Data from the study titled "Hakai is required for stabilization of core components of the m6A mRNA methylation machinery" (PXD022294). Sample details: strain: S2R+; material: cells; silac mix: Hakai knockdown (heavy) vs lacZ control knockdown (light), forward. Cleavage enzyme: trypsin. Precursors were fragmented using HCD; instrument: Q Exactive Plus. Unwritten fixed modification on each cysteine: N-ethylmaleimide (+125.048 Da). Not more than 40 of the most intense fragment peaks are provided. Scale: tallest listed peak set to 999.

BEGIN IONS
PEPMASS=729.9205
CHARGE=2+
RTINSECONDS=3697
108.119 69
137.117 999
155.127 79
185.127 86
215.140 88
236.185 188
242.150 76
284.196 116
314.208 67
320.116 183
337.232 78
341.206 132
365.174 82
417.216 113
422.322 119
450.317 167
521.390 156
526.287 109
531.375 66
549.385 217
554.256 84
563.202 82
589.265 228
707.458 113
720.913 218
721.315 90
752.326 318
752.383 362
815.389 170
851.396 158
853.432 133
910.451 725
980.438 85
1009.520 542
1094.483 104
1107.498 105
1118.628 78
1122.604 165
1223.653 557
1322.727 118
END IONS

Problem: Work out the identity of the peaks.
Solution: y1-18 137.117, y1 155.127, int(TI) 215.140, b2 236.185, int(VTI) 314.208, b3 337.232, y2 341.206, a4 422.322, b4 450.317, a5 521.390, y4 526.287, b5-18 531.375, b5 549.385, b7 707.458, p-18^2+ 720.913, y6 752.383, y7 853.432, y8 910.451, y9 1009.520, b11 1118.628, y10 1122.604, y11 1223.653, y12 1322.727

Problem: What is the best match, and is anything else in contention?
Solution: {"K(+8)VTIVGTPEGQWK(+8)": "99%"}

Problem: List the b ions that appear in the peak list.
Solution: b2, b3, b4, b5, b7 and b11.

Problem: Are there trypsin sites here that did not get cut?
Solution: There are none.

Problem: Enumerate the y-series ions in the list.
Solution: y1, y2, y4, y6, y7, y8, y9, y10, y11 and y12.

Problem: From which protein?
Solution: IGF-II mRNA-binding protein, isoform L (Imp, M9NF14), residues 419 to 431.